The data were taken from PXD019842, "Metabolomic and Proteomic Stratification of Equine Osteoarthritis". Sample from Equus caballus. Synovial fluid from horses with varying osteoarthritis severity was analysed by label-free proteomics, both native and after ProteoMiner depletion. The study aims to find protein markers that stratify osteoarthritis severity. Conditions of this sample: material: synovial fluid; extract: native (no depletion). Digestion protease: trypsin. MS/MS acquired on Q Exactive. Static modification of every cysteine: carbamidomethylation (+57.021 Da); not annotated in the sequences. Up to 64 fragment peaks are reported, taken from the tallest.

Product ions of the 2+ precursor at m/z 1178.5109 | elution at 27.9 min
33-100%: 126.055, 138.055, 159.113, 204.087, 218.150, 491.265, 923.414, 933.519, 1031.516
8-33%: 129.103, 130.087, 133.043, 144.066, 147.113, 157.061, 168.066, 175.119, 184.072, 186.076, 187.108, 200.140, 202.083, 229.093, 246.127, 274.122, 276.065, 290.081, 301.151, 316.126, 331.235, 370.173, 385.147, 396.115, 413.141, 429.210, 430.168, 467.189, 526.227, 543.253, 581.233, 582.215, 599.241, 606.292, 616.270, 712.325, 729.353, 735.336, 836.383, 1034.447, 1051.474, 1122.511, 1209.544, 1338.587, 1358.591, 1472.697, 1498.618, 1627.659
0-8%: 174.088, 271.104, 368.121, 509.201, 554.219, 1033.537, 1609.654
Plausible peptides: {"SVNSGGNIECESAQSTEDCIAK": 0.99}
Modified residues: only the fixed ones | Precursor mass error: +5.0 ppm | Matched intensity: 53% | Bonds covered: 17 of 21 | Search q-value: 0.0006 | Precursor neutral mass: 2355.007 Da | Cleavage: one end was not made by the enzyme
Annotated peaks: 147.113 y1 | 218.150 y2 | 331.235 y3 | 491.265 y4 | 606.292 y5 | 735.336 y6 | 836.383 y7 | 923.414 y8 | 1051.474 y9 | 1122.511 y10 | 1209.544 y11 | 1338.587 y12 | 1498.618 y13 | 1627.659 y14 | 187.108 b2 | 301.151 b3 | 616.270 b7 | 729.353 b8 | 129.103 y1-H2O | 130.087 y1-NH3 | 200.140 y2-H2O | 1034.447 y9-NH3 | 1609.654 y14-H2O | 370.173 b4-H2O | 599.241 b7-NH3 | 712.325 b8-NH3 | 159.113 a2 | 174.088 internal-NS-CO | 184.072 internal-NS-H2O | 202.083 internal-NS | 229.093 internal-GGN | 246.127 internal-CI-CO | 274.122 internal-CI | 276.065 internal-DC | 290.081 internal-EC | 316.126 internal-NSGG | 133.043 immonium C(cam)